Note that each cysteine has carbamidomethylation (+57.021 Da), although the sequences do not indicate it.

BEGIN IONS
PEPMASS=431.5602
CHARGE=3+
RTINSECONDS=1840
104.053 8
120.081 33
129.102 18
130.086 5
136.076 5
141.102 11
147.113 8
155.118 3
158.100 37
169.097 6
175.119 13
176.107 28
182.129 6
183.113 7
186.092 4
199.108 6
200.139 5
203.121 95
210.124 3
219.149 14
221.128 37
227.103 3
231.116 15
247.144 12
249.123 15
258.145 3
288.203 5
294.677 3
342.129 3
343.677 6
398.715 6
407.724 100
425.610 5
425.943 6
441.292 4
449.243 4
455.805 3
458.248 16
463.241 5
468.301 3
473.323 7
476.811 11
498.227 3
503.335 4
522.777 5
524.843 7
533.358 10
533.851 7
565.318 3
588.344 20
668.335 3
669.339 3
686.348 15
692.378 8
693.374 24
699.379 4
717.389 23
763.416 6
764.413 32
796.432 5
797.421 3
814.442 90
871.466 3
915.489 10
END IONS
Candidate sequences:
1. MVFTPEDRLGK: 99%
Molecular formula: C57H93N15O17S
Monoisotopic mass: 1291.6595 Da
Error: -0.5 ppm
Intensity explained: 65%
Bond coverage: 7 of 10
Measured neutral mass: 1291.659 Da
Residues the ladder does not order: M1-V2, R8-G10
Peak labels:
147.113 → y1+
473.323 → y4+
588.344 → y5+
294.677 → y5++
717.389 → y6+
814.442 → y7+
407.724 → y7++
915.489 → y8+
458.248 → y8++
231.116 → b2+
129.102 → y1-H2O+
130.086 → y1-NH3+
699.379 → y6-H2O+
796.432 → y7-H2O+
797.421 → y7-NH3+
449.243 → y8-H2O++
522.777 → y9-H2O++
203.121 → a2+
199.108 → TP internal
219.149 → VF-CO internal
221.128 → FT-CO internal
227.103 → PE internal
247.144 → VF internal
249.123 → FT internal
342.129 → PED internal
498.227 → PEDR internal
668.335 → PEDRLG internal
104.053 → imm(M)
120.081 → imm(F)

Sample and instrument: Sample conditions: run type: standard. Frag. method: HCD. Sample: chemically synthesised peptides.